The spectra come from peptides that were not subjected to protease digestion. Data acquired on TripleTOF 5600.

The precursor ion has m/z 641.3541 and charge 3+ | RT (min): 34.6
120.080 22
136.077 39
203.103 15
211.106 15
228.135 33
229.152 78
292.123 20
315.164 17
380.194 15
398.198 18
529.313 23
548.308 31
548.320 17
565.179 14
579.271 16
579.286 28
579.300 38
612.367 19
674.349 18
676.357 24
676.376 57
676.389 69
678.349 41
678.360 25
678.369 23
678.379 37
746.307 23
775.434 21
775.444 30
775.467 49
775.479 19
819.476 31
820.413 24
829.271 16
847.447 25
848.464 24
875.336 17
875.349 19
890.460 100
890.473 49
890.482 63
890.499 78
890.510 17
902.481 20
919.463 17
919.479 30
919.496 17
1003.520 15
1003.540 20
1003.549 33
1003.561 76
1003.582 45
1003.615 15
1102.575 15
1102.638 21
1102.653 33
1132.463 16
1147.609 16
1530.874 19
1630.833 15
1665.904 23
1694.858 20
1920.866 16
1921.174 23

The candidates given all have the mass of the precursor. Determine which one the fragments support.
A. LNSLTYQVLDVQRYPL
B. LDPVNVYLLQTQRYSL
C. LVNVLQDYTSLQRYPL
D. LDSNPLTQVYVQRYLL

Result: A, LNSLTYQVLDVQRYPL.

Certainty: 99%
Fragment annotation: 136.077: immonium Y, 211.106: b2-NH3, 228.135: b2, 229.152: y2, 315.164: b3, 529.313: b5, 548.320: y4, 674.349: b6-H2O, 676.376: y5, 775.444: y6, 820.413: b7, 847.447: b14++, 890.473: y7, 902.481: b8-NH3, 919.496: b8, 1003.561: y8, 1102.638: y9, 1147.609: b10, 1530.874: b13, 1694.858: y14